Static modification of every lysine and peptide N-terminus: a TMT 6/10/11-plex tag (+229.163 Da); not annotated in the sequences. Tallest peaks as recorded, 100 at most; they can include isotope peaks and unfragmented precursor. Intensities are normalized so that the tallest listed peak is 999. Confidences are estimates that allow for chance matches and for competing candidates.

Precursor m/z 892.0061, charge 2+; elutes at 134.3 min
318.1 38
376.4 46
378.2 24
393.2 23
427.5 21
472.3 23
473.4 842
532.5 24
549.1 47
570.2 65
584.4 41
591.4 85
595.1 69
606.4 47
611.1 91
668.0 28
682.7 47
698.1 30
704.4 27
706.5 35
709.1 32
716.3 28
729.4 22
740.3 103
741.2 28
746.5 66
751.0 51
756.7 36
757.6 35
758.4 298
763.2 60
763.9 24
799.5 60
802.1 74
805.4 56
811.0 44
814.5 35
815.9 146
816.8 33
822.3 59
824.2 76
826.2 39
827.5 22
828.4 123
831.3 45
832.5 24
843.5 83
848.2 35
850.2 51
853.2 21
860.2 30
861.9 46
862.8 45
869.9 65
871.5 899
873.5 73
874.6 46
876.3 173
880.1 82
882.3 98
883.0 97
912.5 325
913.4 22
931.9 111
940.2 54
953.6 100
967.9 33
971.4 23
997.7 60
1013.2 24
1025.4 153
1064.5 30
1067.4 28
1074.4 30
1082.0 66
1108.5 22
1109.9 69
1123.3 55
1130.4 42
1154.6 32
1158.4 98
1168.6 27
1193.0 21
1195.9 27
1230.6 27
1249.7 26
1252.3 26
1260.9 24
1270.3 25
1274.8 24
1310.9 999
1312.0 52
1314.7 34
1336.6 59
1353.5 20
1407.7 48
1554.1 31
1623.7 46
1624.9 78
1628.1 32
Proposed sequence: YTTYIPINDPK, probability 0.99
Mods: only the fixed ones | Monoisotopic mass: 1781.9969 Da | Share of listed intensity explained: 50% | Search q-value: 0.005 | Precursor neutral mass: 1781.998 Da
Fragment ions: 376.4: y1 | 393.2: b1 | 473.4: y2 | 740.3: b4-H2O | 741.2: b4-H2O+i | 758.4: b4 | 843.5: a5 | 871.5: b5 | 883.0: prec-H2O^2 | 912.5: y6 | 913.4: y6+i | 1025.4: y7 | 1310.9: b9 | 1312.0: b9+i | 1407.7: b10

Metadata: The digesting enzyme was trypsin. Run on Orbitrap Fusion Lumos, fragmented with CID. The fragment scans are low resolution (about ±0.5 m/z).